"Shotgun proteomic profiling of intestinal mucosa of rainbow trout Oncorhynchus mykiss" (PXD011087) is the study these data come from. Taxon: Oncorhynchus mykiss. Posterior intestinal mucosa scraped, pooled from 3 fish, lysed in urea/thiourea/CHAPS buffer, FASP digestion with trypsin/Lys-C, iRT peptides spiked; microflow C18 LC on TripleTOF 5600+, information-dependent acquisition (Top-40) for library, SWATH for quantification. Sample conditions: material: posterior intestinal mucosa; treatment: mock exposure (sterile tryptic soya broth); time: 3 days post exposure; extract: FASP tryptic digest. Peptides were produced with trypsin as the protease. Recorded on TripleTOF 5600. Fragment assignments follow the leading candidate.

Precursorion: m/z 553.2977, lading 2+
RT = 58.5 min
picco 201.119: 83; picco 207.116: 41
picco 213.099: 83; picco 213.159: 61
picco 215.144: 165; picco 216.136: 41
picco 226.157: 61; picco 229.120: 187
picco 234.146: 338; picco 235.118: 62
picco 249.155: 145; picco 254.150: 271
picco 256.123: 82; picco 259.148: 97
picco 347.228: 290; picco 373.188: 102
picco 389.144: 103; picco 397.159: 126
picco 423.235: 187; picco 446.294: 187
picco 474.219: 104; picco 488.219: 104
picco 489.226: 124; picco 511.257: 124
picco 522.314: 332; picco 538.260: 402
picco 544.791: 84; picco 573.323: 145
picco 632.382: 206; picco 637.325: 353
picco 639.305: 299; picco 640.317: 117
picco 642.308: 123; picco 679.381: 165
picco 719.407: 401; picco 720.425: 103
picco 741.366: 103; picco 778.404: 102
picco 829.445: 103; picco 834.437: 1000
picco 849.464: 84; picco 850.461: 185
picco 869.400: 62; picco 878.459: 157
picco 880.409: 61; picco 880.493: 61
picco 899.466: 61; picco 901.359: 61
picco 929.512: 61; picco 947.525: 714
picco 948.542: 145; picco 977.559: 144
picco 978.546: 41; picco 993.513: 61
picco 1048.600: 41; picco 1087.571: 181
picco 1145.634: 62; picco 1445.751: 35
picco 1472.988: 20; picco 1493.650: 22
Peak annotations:
- y2, 234.146
- y3, 347.228
- y4, 446.294
- y5, 632.382
- y6, 719.407
- y7, 834.437
- y8, 947.525
- b5, 474.219
- y2-H2O, 216.136
- y8-H2O, 929.512
- b3-H2O, 254.150
- b7-H2O, 741.366
- precursor-NH3(2+), 544.791
- internal VL, 213.159
- internal LD, 229.120
- internal SWV, 373.188
- internal DSW, 389.144
Rank 1: GTLDSWVLSK
Probability: 99%
PTMs: none | Theoretical neutral mass: 1104.5815 Da | Precursor error: -0.6 ppm | Explained intensity: 45% | Observed mass: 1104.581 Da